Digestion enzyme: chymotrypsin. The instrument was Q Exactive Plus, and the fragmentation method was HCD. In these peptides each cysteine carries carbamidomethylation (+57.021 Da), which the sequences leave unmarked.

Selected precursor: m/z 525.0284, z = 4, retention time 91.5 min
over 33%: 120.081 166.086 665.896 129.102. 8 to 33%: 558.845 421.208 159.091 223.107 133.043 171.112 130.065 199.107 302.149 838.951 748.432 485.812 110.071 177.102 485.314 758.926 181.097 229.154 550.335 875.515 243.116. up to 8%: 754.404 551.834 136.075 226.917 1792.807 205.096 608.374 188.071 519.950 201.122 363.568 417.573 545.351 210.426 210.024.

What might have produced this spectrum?
IKTKRTIQFVDWCPTGF
Reliability: 98%

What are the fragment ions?
- 120.081: Imm-F
- 133.043: Imm-C(cam)
- 159.091: Imm-W
- 166.086: y1
- 171.112: int(PT-28)
- 181.097: int(PT-18)
- 199.107: int(PT)
- 205.096: y2-18
- 223.107: y2
- 421.208: y4
- 485.314: b8^2
- 485.812: b8^2 M+1
- 550.335: b9-17^2
- 558.845: b9^2
- 608.374: b10^2
- 665.896: b11^2
- 758.926: b12^2
- 838.951: b13^2

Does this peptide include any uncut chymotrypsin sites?
The sequence shows 2: after F9 and W12.

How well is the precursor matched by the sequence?
The theoretical value, m/z 525.0292, yields a relative error of -1.5 ppm.

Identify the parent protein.
Tubulin alpha-1A chain (TUBA1A, Q71U36), residues 335 to 351; number of other genes with the same peptide: 4.

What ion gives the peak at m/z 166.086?
You are looking at y1 at m/z 166.086, which corresponds to the last residue (F), charge 1+.